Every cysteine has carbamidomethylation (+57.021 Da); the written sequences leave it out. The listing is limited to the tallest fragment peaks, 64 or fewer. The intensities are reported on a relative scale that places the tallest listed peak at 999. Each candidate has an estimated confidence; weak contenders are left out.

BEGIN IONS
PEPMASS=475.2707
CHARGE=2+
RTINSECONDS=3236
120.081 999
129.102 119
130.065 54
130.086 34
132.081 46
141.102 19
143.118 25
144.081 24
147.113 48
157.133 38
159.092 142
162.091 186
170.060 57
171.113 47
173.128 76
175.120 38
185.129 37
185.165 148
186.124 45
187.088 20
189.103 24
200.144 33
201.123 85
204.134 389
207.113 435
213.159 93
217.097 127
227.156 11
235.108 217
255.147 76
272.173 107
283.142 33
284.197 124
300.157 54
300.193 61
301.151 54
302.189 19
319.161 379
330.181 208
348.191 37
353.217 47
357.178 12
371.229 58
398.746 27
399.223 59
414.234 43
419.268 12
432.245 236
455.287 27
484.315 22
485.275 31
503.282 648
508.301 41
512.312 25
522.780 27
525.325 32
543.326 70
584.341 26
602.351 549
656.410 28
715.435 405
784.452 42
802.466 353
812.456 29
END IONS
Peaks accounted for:
mz,ion
147.11,y1+
204.13,y2+
319.16,y3+
432.25,y4+
503.28,y5+
602.35,y6+
715.44,y7+
802.47,y8+
235.11,b2+
348.19,b3+
129.10,y1-H2O+
130.09,y1-NH3+
186.12,y2-H2O+
301.15,y3-H2O+
414.23,y4-H2O+
485.28,y5-H2O+
584.34,y6-H2O+
784.45,y8-H2O+
217.10,b2-H2O+
330.18,b3-H2O+
207.11,a2+
143.12,internal VA-CO
157.13,internal AL-CO
171.11,internal VA
173.13,internal SL-CO
185.13,internal AL
185.17,internal LV-CO
201.12,internal SL
213.16,internal LV
284.20,internal LVA
300.16,internal ALD
300.19,internal SLV
357.18,internal ALDG
371.23,internal SLVA
399.22,internal VALD
120.08,immonium F
Leading candidate: FSLVALDGK - very strong, 99%
Calculated mass: 948.5280 Da; Error: -1.2 ppm; Intensity explained: 83%; Backbone bonds with an ion: 8 of 8; Species: Homo sapiens

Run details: The sample was sourced from Homo sapiens. Fragmentation mode: HCD.